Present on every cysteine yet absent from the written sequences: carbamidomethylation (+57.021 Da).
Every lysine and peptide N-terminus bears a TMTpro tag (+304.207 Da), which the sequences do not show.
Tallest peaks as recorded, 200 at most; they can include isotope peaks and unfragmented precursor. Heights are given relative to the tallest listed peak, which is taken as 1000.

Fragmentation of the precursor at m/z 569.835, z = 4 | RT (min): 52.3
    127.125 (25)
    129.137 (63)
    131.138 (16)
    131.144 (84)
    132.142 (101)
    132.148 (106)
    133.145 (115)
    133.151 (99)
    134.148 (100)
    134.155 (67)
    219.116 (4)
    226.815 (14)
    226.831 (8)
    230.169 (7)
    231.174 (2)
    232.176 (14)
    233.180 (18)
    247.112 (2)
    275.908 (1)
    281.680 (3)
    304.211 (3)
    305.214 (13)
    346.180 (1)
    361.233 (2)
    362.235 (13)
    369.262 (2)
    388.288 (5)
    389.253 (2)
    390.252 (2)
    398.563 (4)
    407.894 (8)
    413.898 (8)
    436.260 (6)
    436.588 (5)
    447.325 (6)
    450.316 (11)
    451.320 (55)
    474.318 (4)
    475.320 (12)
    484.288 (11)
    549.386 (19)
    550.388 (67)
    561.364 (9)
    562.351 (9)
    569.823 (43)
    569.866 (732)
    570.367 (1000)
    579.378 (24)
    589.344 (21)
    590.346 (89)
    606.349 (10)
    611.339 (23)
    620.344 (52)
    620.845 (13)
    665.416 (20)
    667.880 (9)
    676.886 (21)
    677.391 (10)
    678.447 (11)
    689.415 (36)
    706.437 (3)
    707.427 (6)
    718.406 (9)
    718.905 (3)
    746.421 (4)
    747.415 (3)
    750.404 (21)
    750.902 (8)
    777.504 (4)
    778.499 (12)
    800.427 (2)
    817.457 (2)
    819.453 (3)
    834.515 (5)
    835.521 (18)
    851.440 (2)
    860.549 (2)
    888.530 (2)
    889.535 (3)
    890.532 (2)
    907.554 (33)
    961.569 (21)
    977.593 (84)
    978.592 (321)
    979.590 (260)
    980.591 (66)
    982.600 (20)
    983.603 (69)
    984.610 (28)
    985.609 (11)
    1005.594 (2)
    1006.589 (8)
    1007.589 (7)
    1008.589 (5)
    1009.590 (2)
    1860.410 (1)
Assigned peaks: 127.125 [reporter]; 129.137 [reporter]; 131.138 [reporter]; 131.144 [reporter]; 132.142 [reporter]; 132.148 [reporter]; 133.145 [reporter]; 133.151 [reporter]; 134.148 [reporter]; 134.155 [reporter]; 281.680 [y2-NH3^2]; 305.214 [cleaved tag]; 346.180 [int. M[+15.9949]VV]; 369.262 [b1^2]; 451.320 [y1]; 484.288 [b3^2]; 561.364 [y2-H2O]; 562.351 [y2-NH3]; 579.378 [y2]; 611.339 [b6-H2O^2]; 620.344 [b6^2]; 620.845 [b6^2 13C]; 667.880 [b7-H2O^2]; 676.886 [b7^2]; 677.391 [b7^2 13C]; 678.447 [y3]; 750.404 [b8^2]; 750.902 [b8^2 13C]; 835.521 [b2-NH3]; 860.549 [y5-CH4SO]; 1006.589 [b4-H2O]; 1007.589 [b4-H2O 13C]; 1008.589 [b4-H2O 13C2]; 1009.590 [b4-H2O 13C3]
Potential peptides:
* KDDGNTIM[+15.9949]VVQK (prob. 0.99)
Modifications: oxidation on M8; Chemical formula: C80[13C]21H173N19[15N]6O30S; Monoisotopic mass: 2275.3028 Da; Explained intensity: 26%; Precursor neutral mass: 2275.311 Da

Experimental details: The proteins were cleaved with trypsin. Measurements were performed with Orbitrap Fusion Lumos as the instrument.